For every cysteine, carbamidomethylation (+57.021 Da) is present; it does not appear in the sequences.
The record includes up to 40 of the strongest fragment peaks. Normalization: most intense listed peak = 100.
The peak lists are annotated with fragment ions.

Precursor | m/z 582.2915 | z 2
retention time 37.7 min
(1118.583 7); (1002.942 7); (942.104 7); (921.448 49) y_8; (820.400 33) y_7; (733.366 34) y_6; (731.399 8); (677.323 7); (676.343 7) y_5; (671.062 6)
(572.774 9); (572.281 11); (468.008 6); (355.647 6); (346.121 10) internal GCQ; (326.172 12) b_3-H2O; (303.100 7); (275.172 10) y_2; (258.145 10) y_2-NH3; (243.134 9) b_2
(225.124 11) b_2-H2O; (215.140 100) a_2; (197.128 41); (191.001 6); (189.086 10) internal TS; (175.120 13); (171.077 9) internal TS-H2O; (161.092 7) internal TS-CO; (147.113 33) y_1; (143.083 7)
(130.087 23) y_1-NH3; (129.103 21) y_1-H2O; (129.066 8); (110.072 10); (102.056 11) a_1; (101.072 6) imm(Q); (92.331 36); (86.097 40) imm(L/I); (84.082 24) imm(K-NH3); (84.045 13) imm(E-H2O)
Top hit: EITSGCQIQK
Assignment confidence: 99%
PTMs: only the fixed ones | Chemical formula: C47H82N14O18S | Calculated mass: 1162.5652 Da | Matched intensity: 71% | Bond coverage: 6 of 9 | Protein: Cytokine receptor common subunit gamma (Il2rg, P34902)

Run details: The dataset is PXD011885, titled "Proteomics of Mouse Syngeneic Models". Biological source: Mus musculus. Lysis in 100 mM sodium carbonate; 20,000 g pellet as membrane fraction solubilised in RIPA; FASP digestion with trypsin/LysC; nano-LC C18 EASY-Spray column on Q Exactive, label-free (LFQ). Sample details: strain: EL4; tumor type: T cell lymphoma; extract: membrane-enriched fraction. Proteins were cut into peptides with trypsin. Precursors were fragmented using HCD; instrument: Q Exactive.